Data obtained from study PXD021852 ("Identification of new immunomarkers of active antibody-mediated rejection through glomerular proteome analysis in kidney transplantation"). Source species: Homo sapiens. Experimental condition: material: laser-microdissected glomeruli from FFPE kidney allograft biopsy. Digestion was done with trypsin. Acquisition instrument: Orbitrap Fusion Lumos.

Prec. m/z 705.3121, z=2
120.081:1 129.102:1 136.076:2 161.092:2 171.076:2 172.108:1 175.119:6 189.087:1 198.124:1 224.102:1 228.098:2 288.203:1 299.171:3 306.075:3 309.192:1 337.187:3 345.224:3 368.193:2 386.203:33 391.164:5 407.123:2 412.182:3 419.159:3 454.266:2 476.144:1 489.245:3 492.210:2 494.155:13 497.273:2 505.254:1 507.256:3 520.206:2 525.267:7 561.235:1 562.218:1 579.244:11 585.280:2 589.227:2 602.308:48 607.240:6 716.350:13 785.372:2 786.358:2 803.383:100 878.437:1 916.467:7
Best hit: STGPC[+47.9847]ISNPC[+57.0215]GLR - 90%
PTMs: trioxidation on C5 and carbamidomethylation on C10; Chemical formula: C54H92N18O22S2; Calculated mass: 1408.6075 Da; Error: +1.5 ppm; Explained intensity: 74%; Cleavages seen: 9 of 12; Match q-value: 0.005; Stretches of unproven order: S1-T2, G3-C5
Peak labels: a2 at 161.092, b2-H2O at 171.076, y1 at 175.119, b2 at 189.087, b3-H2O at 228.098, y2 at 288.203, int(GPC[+47.9847]) at 306.075, y3 at 345.224, int(TGPC[+47.9847]) at 407.123, int(GPC[+47.9847]I) at 419.159, b5-H2O at 476.144, b5 at 494.155, y4 at 505.254, a6 at 579.244, y5-NH3 at 585.280, b6-H2O at 589.227, y5 at 602.308, b6 at 607.240, y6 at 716.350, y7-H2O at 785.372, y7-NH3 at 786.358, y7 at 803.383, y8 at 916.467